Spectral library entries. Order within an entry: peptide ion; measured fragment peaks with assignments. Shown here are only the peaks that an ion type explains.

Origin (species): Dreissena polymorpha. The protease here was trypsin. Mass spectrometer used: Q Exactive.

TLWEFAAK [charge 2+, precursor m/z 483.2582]
74.061 7 a1
84.045 3 imm(E-H2O)
84.081 5 imm(K-NH3)
86.097 20 imm(L/I)
120.081 6 imm(F)
129.102 10 y1-H2O
130.086 2 y1-NH3
147.113 7 y1
159.092 24 imm(W)
187.144 100 a2
215.139 9 b2
218.149 8 y2
219.113 2 FA internal
289.187 9 y3
316.128 14 WE internal
330.144 2 EFA-H2O internal
348.154 3 EFA internal
367.681 4 y6-NH3++
436.256 13 y4
463.196 7 WEF internal
534.234 2 WEFA internal
547.284 2 y5-H2O
565.296 8 y5
751.377 20 y6
How sure: near certain

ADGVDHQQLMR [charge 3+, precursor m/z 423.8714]
101.071 21 imm(Q)
110.071 65 imm(H)
159.077 35 a2
175.119 100 y1
187.072 25 b2
306.160 19 y2
406.713 32 y6++
542.273 21 y9++
547.297 62 y4
675.360 60 y5
812.421 25 y6
927.451 21 y7
How sure: near certain